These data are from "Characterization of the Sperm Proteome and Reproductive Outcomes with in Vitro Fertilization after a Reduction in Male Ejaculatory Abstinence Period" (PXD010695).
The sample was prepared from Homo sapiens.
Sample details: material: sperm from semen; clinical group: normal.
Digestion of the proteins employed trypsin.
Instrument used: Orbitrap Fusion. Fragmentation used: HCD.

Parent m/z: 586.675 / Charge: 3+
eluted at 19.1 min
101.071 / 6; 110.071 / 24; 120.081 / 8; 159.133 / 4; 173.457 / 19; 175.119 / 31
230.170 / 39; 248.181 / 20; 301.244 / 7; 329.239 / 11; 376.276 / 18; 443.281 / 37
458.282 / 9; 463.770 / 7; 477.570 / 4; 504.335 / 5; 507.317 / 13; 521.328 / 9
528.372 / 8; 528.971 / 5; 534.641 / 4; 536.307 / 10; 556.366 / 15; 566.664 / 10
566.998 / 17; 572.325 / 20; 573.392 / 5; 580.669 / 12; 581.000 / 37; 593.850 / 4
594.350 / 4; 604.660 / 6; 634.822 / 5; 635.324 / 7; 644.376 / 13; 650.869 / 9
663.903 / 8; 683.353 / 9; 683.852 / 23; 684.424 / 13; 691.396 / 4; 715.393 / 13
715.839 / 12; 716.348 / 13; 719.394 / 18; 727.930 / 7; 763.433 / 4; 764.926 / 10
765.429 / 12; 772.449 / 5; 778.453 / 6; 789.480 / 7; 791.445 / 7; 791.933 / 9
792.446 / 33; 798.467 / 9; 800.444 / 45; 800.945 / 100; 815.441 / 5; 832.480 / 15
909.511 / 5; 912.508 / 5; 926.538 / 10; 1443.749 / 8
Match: (tmt)-VENFIHK(tmt)QER (high)
Modified residues: a TMT 6/10/11-plex tag on the N-terminus and a TMT 6/10/11-plex tag on K7
Formula: C73[13C]8H130N20[15N]2O21
Bond coverage: 9 of 9
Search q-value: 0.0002
Species: Homo sapiens
Precursor neutral mass: 1757.003 Da
Order not shown by the fragments: none
Fragment matches: 101.071 [imm Q] | 110.071 [imm H] | 120.081 [imm F] | 175.119 [y1] | 230.170 [tag ion] | 301.244 [a1] | 329.239 [b1] | 458.282 [b2] | 463.770 [y5²⁺] | 572.325 [b3] | 580.669 [precursor-H2O³⁺] | 581.000 [precursor-NH3³⁺] | 593.850 [y7²⁺] | 594.350 [y7²⁺ M+1] | 650.869 [y8²⁺] | 663.903 [b7²⁺] | 691.396 [a4] | 715.393 [y9²⁺] | 719.394 [b4] | 727.930 [b8²⁺] | 772.449 [y4-NH3] | 789.480 [y4] | 792.446 [b9²⁺] | 832.480 [b5] | 909.511 [y5-NH3] | 926.538 [y5]